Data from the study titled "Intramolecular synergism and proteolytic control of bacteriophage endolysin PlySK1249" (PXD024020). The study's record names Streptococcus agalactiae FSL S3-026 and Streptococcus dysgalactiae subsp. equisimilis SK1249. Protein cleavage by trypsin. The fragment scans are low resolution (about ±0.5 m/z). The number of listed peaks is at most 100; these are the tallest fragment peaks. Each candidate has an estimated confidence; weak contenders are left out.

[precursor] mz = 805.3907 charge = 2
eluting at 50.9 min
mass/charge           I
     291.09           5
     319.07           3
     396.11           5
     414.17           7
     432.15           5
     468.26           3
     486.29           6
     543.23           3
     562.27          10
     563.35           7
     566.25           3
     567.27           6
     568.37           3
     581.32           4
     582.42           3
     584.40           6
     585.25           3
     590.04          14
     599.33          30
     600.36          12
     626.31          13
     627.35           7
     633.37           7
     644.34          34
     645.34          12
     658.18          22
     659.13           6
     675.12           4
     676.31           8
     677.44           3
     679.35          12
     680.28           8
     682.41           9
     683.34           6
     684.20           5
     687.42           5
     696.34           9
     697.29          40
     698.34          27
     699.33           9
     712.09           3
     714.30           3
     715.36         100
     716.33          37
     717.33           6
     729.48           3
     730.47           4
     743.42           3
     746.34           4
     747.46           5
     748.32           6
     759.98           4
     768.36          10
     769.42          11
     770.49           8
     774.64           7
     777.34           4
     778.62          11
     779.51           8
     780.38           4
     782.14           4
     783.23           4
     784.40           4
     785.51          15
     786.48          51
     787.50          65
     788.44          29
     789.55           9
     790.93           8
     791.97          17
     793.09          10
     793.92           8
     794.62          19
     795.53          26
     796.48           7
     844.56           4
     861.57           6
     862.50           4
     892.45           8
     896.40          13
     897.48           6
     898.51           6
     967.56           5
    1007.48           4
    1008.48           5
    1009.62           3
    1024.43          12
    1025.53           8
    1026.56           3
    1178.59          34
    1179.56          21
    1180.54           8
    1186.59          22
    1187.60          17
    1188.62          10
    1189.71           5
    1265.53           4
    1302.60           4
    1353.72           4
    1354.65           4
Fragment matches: 697.29 (b7-17), 1178.59 (y11), 795.53 (y7), 1179.56 (y11 isotope), 590.04 (y11^2), 896.40 (y8), 626.31 (b6-17), 696.34 (b7-18), 682.41 (y6), 414.17 (b4-18), 897.48 (y8 isotope), 567.27 (y5), 291.09 (y3), 432.15 (b4), 967.56 (y9), 1265.53 (y12), 777.34 (y7-18), 1302.60 (b12-17), 714.30 (b7)
What it could be:
1. ENTSPNATIDYLSGK [almost certain]
Modified residues: none; Chemical formula: C68H108N18O27; Intensity explained: 20%; Backbone bonds with an ion: 8 of 14; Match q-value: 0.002; Stretches of unproven order: E1-T3, P5-N6, Y11-L12, S13-K15